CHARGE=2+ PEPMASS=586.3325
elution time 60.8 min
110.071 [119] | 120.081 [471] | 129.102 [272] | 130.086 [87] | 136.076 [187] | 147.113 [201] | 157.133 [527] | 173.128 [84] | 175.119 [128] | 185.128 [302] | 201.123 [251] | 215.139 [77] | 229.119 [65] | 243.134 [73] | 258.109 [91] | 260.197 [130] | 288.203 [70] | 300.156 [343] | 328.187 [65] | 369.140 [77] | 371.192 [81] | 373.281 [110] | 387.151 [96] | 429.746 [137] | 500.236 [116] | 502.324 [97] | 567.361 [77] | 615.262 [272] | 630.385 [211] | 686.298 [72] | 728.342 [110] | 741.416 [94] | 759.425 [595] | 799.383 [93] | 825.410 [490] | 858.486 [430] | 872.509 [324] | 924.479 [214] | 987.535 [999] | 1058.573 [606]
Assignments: [(147.11, "y1 +K"), (260.20, "y2 +L"), (373.28, "y3 +I"), (502.32, "y4 +E"), (630.39, "y5 +Q"), (759.43, "y6 +E"), (872.51, "y7 +I"), (987.54, "y8 +D"), (1058.57, "y9 +A"), (185.13, "b2 +LA"), (300.16, "b3 +D"), (799.38, "b7"), (129.10, "y1-H2O"), (130.09, "y1-NH3"), (741.42, "y6-H2O"), (157.13, "a2"), (201.12, "DI-CO internal"), (215.14, "IE-CO internal"), (229.12, "DI internal"), (243.13, "IE internal"), (258.11, "EQ internal"), (369.14, "EQE-H2O internal"), (371.19, "IEQ internal"), (387.15, "EQE internal"), (500.24, "IEQE internal")]
Leading candidate: LADIEQEILK, confident, 99%
Modifications: none
Monoisotopic mass: 1170.6496 Da
Mass error: +0.7 ppm
Explained intensity: 67%
Bonds covered: 9 of 9
Order not fixed by the main ion series: none

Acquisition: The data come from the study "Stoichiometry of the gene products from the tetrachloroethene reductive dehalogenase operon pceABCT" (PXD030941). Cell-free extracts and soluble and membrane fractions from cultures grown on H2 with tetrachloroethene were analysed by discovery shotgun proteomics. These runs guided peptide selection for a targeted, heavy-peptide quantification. Digest: trypsin. Measured on Orbitrap Exploris 480.